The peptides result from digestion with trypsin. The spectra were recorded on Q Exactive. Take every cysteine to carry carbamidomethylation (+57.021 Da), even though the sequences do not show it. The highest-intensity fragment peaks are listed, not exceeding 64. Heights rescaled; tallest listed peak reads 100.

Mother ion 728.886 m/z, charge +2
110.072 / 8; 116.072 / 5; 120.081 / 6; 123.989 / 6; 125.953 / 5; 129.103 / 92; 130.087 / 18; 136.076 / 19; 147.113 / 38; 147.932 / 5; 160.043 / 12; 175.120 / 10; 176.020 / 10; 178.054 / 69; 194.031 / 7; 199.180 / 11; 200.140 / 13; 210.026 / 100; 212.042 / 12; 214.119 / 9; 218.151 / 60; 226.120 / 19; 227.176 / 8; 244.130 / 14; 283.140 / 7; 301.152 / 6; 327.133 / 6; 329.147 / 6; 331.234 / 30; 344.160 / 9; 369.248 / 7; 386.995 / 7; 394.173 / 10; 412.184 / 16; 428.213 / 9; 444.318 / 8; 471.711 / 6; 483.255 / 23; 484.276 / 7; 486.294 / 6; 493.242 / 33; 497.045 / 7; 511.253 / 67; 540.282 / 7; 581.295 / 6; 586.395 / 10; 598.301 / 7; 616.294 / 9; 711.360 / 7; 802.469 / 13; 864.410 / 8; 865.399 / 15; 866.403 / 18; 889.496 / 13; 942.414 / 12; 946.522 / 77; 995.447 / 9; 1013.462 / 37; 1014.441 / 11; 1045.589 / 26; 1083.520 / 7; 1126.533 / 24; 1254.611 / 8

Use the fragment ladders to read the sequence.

Precursor m/z 728.886, charge 2+, neutral mass 1455.757 Da.

The y-ion series, read from the C-terminus, with a start of 19.018 (water plus a proton):
y1 147.113: +128.095 = K
y2 218.151: +71.038 = A
y3 331.234: +113.083 = L/I
y4 444.318: +113.084 = L/I
y6 586.395: +142.077 = possibly A + A
y8 802.469: +216.074 = perhaps D + T, or E + S (order unknown)
y9 889.496: +87.027 = S
y10 946.522: +57.026 = G
y11 1045.589: +99.067 = V
MH+ exceeds the last y ion by 411.18, corresponding to an open gap

b series read N-terminus first; origin at a proton (1.007):
b? 412.184: +411.177 = an open gap
b? 511.253: +99.069 = V
b? 942.414: +431.161 = an open gap
b? 1013.462: +71.048 = A
b? 1126.533: +113.071 = L/I
Interval from the last b ion to the full peptide (MH+ less H2O): 312.22 = possibly R + R

Joining the ladders at b 942.414 and y 586.395: 71.04 = A

Combined: <gap 411.177>VGS<gap 216.074>AALLAK. These steps give only the mass of each gap. Each L may be isoleucine.

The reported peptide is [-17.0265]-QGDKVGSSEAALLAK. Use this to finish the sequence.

[-17.0265]-QGDK accounts for the 411.177 gap (calc. 411.175).
SE accounts for the 216.074 gap (calc. 216.075).
Total: 1455.757 Da calculated, 1455.757 Da from the precursor.

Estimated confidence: secure, 99%
Peaks accounted for: {"y1-H2O": 129.103, "y10": 946.522, "b5": 511.253, "y2": 218.151, "y1": 147.113, "b11": 1013.462, "b5-H2O": 493.242, "y3": 331.234, "y11": 1045.589, "b12": 1126.533, "a5": 483.255, "y1-NH3": 130.087, "b4": 412.184, "internal-DK": 244.130, "y8": 802.469, "y9": 889.496, "y2-H2O": 200.140, "b10": 942.414, "internal-LL-CO": 199.180, "y6": 586.395, "b4-H2O": 394.173, "b11-H2O": 995.447, "y4": 444.318, "internal-LL": 227.176, "internal-AALL": 369.248, "internal-GDK": 301.152, "b10 2+": 471.711}